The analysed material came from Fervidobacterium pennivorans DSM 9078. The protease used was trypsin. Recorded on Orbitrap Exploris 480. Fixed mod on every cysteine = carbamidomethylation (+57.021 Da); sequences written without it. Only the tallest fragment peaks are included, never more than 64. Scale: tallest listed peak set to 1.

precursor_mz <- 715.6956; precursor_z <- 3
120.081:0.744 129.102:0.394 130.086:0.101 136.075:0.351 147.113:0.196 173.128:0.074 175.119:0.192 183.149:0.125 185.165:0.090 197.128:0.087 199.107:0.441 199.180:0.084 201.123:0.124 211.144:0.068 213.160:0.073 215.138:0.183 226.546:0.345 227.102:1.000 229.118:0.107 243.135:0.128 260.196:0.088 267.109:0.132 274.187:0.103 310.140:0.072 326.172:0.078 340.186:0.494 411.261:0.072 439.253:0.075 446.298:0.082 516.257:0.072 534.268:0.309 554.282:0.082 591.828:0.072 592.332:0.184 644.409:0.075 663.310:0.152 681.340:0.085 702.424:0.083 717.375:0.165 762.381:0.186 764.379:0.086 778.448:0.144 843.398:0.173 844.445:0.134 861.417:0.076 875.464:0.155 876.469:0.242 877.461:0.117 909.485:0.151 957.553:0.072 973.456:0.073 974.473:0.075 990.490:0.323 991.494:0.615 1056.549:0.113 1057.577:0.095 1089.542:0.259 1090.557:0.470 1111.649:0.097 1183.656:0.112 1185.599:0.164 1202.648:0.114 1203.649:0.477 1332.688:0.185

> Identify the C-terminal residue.
Residue: lysine (K).

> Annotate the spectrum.
147.113: y1+
260.196: y2+
446.298: y4+
778.448: y7+
909.485: y8+
1056.549: y9+
1185.599: y10+
267.109: b2+
534.268: b5+
861.417: b8+
129.102: y1-H2O+
130.086: y1-NH3+
215.138: y4-NH3++
516.257: b5-H2O+
843.398: b8-H2O+
340.186: internal-IPE
120.081: immonium F

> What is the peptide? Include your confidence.
- EHPGIPETVEFMNFASVIK, very high, 99%